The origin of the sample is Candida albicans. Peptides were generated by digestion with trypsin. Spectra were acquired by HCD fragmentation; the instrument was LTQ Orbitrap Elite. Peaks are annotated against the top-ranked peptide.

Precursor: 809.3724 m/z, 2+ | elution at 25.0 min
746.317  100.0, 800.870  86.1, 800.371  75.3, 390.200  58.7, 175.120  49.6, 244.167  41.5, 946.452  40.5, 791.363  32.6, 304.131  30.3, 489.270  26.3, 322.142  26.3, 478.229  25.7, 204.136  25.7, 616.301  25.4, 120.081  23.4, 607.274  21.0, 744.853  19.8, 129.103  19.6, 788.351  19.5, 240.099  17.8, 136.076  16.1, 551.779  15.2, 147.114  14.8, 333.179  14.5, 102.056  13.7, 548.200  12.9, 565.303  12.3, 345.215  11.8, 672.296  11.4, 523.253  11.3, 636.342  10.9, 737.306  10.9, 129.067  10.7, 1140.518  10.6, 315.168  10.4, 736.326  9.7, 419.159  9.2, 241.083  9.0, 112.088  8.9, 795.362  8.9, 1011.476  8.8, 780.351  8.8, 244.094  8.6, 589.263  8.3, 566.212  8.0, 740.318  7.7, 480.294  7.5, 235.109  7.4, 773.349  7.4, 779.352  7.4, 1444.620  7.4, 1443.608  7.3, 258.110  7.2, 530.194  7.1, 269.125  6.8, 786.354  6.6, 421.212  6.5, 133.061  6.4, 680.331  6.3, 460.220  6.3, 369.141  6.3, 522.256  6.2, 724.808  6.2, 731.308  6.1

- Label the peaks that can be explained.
  102.06 = a1, 112.09 = immonium R-NH3, 175.12 = y1, 240.10 = b2-H2O, 241.08 = b2-NH3, 258.11 = b2, 369.14 = b3-H2O, 460.22 = y4-H2O, 478.23 = y4, 551.78 = y9(2+), 589.26 = y5-H2O, 607.27 = y5, 616.30 = y10(2+), 672.30 = b5, 744.85 = y12(2+), 800.37 = prec-H2O(2+), 800.87 = prec-NH3(2+), 946.45 = y8, 1011.48 = b8, 1140.52 = b9

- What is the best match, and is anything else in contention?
  EQEERPLEESSER
Est. probability: 0.99

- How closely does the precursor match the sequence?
  +1.5 ppm, based on a calculated m/z of 809.3712.

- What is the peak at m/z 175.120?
  The ion observed at m/z 175.120 is y1. It represents the last residue (R), charge 1+.

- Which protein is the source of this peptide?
  Early meiotic induction protein 1 (CAALFM_C205020WA, Q59ZI6), residues 95 to 107.